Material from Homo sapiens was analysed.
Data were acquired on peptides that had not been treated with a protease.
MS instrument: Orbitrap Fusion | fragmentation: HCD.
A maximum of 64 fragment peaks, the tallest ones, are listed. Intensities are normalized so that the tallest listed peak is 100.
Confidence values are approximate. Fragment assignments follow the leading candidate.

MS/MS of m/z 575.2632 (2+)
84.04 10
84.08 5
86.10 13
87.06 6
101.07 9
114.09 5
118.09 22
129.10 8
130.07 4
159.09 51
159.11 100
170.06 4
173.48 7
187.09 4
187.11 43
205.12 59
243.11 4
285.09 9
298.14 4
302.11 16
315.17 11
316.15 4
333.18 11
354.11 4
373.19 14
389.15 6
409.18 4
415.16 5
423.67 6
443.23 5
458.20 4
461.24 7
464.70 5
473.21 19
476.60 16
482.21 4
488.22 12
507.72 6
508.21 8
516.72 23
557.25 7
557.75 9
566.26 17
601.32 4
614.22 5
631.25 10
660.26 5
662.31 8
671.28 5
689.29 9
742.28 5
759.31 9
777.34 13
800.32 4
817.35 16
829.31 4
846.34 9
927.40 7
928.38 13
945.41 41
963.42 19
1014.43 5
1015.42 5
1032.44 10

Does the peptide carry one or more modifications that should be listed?
No.

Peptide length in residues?
10 residues.

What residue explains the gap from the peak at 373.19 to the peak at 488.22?
Between the peaks lies a gap of 115.03, matching aspartate (D), for which the residue mass is 115.03.

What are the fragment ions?
118.09 → y1
205.12 → y2
333.18 → y3
461.24 → y4
662.31 → y6
777.34 → y7
963.42 → y8
187.11 → b2
373.19 → b3
488.22 → b4
689.29 → b6
817.35 → b7
945.41 → b8
1032.44 → b9
315.17 → y3-H2O
316.15 → y3-NH3
443.23 → y4-H2O
671.28 → b6-H2O
800.32 → b7-NH3
927.40 → b8-H2O
928.38 → b8-NH3
1014.43 → b9-H2O
1015.42 → b9-NH3
159.11 → a2
566.26 → p-H2O 2+
243.11 → int. NQ
302.11 → int. WD
389.15 → int. WDS
458.20 → int. SNQQ
84.04 → Q-NH3 immonium
87.06 → N immonium
101.07 → Q immonium
159.09 → W immonium

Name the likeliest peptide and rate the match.
SVWDSNQQSV
Match confidence: 0.99
Could also be: nothing close